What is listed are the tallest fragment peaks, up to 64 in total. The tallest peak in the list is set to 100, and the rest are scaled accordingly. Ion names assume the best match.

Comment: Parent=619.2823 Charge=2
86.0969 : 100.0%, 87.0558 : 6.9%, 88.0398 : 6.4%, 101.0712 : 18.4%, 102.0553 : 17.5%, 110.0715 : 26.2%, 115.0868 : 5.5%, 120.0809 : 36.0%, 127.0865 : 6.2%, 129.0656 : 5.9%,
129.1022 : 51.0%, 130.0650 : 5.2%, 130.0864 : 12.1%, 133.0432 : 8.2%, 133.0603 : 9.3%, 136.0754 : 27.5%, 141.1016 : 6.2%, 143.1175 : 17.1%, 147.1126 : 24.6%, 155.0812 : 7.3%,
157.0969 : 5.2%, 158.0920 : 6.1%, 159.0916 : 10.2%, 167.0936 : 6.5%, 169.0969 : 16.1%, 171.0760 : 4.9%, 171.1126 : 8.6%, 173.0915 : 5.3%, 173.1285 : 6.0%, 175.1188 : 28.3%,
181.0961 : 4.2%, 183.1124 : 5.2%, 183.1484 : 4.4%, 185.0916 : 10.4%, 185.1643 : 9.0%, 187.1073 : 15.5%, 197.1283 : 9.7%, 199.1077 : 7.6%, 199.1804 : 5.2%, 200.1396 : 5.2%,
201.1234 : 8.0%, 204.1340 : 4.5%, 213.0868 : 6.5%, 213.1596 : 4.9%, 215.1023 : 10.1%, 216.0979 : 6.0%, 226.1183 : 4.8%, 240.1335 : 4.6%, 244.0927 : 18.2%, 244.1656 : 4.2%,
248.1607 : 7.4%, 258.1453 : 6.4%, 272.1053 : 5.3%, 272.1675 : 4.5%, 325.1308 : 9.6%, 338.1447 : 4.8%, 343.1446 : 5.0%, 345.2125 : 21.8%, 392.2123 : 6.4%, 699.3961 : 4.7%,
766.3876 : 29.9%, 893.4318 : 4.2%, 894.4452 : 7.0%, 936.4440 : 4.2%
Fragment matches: imm F 120.08, y6 766.39, y1 175.12, imm Y 136.08, imm E 102.06, b3-18 325.13, y1-17 158.09, b2 272.11, b3 343.14, y2 272.17
ID: C(pyrocam)KAEPSFYPR
Match confidence: about even, 40%
Alternative assignments: n/a

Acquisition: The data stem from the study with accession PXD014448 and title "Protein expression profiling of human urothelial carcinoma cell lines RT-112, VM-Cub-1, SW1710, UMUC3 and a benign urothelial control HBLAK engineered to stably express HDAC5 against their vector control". The sample originates from Homo sapiens. Sample conditions: strain: UM-UC-3; material: cultured cells; genotype: empty vector control; health: urothelial carcinoma; medium: DMEM GlutaMAX with 10% fetal calf serum. Enzymatic digestion was performed using trypsin. Mass spectrometer: Q Exactive. Fragmentation method: HCD.